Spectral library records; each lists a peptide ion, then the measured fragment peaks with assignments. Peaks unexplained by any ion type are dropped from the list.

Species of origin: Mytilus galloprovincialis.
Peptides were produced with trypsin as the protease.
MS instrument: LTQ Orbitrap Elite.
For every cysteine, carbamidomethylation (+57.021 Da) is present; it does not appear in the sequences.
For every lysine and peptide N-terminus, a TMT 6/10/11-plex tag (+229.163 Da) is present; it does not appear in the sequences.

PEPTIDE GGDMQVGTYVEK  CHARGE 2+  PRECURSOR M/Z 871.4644
230.170 1.000 "whole tag"
459.240 0.817 "b3"
718.339 0.700 "b5"
590.280 0.337 "b4"
690.344 0.334 "a5"
376.276 0.268 "y1"
925.518 0.243 "y6"
975.476 0.204 "b8"
874.430 0.202 "b7"
817.407 0.198 "b6"
505.317 0.180 "y2"
1138.530 0.139 "b9"
604.388 0.139 "y3"
487.307 0.132 "y2-H2O"
1024.587 0.114 "y7"
136.076 0.106 "imm(Y)"
789.415 0.106 "a6"
947.479 0.105 "a8"
767.452 0.092 "y4"
1110.551 0.089 "a9"
287.192 0.071 "b1"
344.213 0.065 "b2"
562.284 0.054 "a4"
1120.519 0.051 "b9-H2O"
304.129 0.042 "internal-GTY-H2O"
259.197 0.029 "a1"
258.145 0.027 "internal-VGT"
375.133 0.024 "internal-DMQ"
101.071 0.023 "imm(Q)"
322.140 0.019 "internal-GTY"
Reliability: 99%

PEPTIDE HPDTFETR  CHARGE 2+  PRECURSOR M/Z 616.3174
230.170 1.000 "whole tag"
865.403 0.452 "y7"
653.325 0.392 "y5"
276.166 0.324 "y2"
367.229 0.280 "b1"
339.234 0.224 "a1"
175.119 0.198 "y1"
314.134 0.186 "internal-PDT"
110.071 0.106 "imm(H)"
120.081 0.099 "imm(F)"
259.140 0.082 "y2-NH3"
848.376 0.081 "y7-NH3"
579.309 0.081 "b3"
158.092 0.081 "y1-NH3"
296.124 0.066 "internal-PDT-H2O"
461.203 0.060 "internal-PDTF"
433.207 0.059 "y7^2"
680.356 0.058 "b4"
590.245 0.053 "internal-PDTFE"
768.355 0.047 "y6"
388.183 0.039 "y3-NH3"
378.165 0.036 "internal-TFE"
552.280 0.026 "y4"
956.470 0.025 "b6"
751.326 0.024 "y6-NH3"
405.208 0.023 "y3"
691.289 0.023 "internal-PDTFET"
340.683 0.022 "b4^2"
847.392 0.021 "y7-H2O"
635.315 0.021 "y5-H2O"
535.252 0.020 "y4-NH3"
112.087 0.019 "imm(R-NH3)"
331.678 0.018 "b4-H2O^2"
662.348 0.016 "b4-H2O"
360.157 0.015 "internal-TFE-H2O"
Reliability: 99%

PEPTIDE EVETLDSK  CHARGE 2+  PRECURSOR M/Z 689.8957
230.170 1.000 "whole tag"
359.213 0.416 "b1"
376.276 0.410 "y1"
463.308 0.285 "y2"
587.325 0.191 "b3"
916.485 0.170 "b6"
331.218 0.165 "a1"
458.280 0.118 "b2"
792.463 0.105 "y5"
921.505 0.096 "y6"
430.286 0.064 "a2"
578.334 0.062 "y3"
559.327 0.055 "a3"
Reliability: 99%

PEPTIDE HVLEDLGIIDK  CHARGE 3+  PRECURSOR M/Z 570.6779
823.452 1.000 "b5"
466.298 0.769 "b2"
604.386 0.588 "y3"
230.170 0.581 "whole tag"
376.275 0.572 "y1"
491.303 0.535 "y2"
367.230 0.507 "b1"
993.556 0.394 "b7"
708.423 0.225 "b4"
579.382 0.204 "b3"
412.229 0.202 "b5^2"
774.491 0.137 "y5"
354.717 0.113 "b4^2"
339.235 0.069 "a1"
102.055 0.058 "imm(E)"
110.071 0.045 "imm(H)"
Reliability: 99%

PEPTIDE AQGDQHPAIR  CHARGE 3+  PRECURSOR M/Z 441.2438
110.071 1.000 "imm(H)"
456.293 0.955 "y4"
601.315 0.828 "b4"
175.119 0.324 "y1"
230.170 0.291 "whole tag"
359.240 0.229 "y3"
169.097 0.219 "internal-PA"
729.374 0.204 "b5"
439.266 0.171 "y4-NH3"
701.379 0.158 "a5"
429.266 0.151 "b2"
301.208 0.144 "b1"
141.102 0.117 "internal-PA-CO"
486.288 0.109 "b3"
271.177 0.085 "y2-NH3"
158.092 0.084 "y1-NH3"
593.351 0.072 "y5"
288.203 0.071 "y2"
282.181 0.067 "internal-PAI"
101.070 0.065 "imm(Q)"
273.213 0.065 "a1"
157.133 0.063 "internal-AI-CO"
185.128 0.046 "internal-AI"
342.213 0.042 "y3-NH3"
469.263 0.040 "b3-NH3"
401.271 0.036 "a2"
584.286 0.029 "b4-NH3"
235.119 0.027 "internal-HP"
704.381 0.023 "y6-NH3"
228.650 0.023 "y4^2"
173.056 0.019 "internal-GD"
893.455 0.017 "y8"
412.238 0.013 "b2-NH3"
Reliability: 99%

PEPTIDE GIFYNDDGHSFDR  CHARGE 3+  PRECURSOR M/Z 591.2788
136.076 1.000 "imm(Y)"
400.276 0.894 "b2"
110.071 0.808 "imm(H)"
547.344 0.673 "b3"
524.246 0.614 "y4"
372.281 0.514 "a2"
120.081 0.440 "imm(F)"
175.119 0.426 "y1"
287.192 0.370 "b1"
519.349 0.301 "a3"
718.327 0.287 "y6"
230.170 0.248 "whole tag"
207.113 0.183 "internal-SF-CO"
195.088 0.146 "internal-GH"
273.120 0.144 "y2-NH3"
710.407 0.135 "b4"
682.414 0.135 "a4"
437.214 0.112 "y3"
661.304 0.106 "y5"
167.093 0.077 "internal-GH-CO"
158.092 0.074 "y1-NH3"
282.119 0.073 "internal-GHS"
290.146 0.072 "y2"
259.197 0.067 "a1"
824.444 0.054 "b5"
225.099 0.053 "internal-HS"
833.348 0.053 "y7"
310.115 0.049 "internal-DGH"
235.108 0.048 "internal-SF"
112.087 0.046 "imm(R-NH3)"
420.186 0.036 "y3-NH3"
331.155 0.034 "y5^2"
230.077 0.033 "internal-ND"
264.109 0.030 "internal-GHS-H2O"
397.146 0.029 "internal-DGHS"
425.140 0.028 "internal-DDGH"
350.133 0.026 "internal-SFD"
507.219 0.023 "y4-NH3"
506.232 0.020 "y4-H2O"
644.276 0.018 "y5-NH3"
Reliability: 99%